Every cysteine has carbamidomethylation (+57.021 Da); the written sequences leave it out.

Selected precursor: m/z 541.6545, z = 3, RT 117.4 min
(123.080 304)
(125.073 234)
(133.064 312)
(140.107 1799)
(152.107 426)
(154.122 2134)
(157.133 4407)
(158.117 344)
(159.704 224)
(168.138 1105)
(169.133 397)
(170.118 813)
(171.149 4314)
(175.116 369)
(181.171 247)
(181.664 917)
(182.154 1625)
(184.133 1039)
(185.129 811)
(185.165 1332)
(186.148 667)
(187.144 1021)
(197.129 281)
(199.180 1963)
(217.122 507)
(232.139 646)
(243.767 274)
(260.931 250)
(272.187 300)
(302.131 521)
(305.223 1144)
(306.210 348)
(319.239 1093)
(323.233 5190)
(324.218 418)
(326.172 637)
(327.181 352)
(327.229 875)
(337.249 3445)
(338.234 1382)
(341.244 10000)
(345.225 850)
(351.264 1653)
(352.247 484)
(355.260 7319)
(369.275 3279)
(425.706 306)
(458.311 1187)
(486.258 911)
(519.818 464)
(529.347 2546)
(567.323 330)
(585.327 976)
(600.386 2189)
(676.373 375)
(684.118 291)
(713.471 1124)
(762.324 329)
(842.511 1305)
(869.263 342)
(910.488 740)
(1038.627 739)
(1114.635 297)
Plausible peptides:
1) LAVSDVPVELAALIGR (0.99)
Calculated mass: 1621.9403 Da
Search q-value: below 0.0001
Source protein: 2,3,4,5-tetrahydropyridine-2,6-dicarboxylate N-succinyltransferase (dapD, P9WP21)
Position in protein: 42-57
Organism: Mycobacterium tuberculosis
Precursor neutral mass: 1621.942 Da
Order taken from the database: L1-A2, V3-D5, P7-V8
Annotated peaks:
157.13 → a2+
175.12 → y1+
185.13 → b2+
232.14 → y2+
326.17 → PVE internal
345.23 → y3+
458.31 → y4+
486.26 → b5+
519.82 → y10++
529.35 → y5+
567.32 → b6-H2O+
585.33 → b6+
600.39 → y6+
713.47 → y7+
842.51 → y8+
910.49 → b9+
1038.63 → y10+

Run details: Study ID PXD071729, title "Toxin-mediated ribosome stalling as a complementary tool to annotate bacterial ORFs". The sample derives from Mycobacterium tuberculosis H37Rv. For digestion, trypsin was used. MS/MS acquired on Orbitrap Eclipse.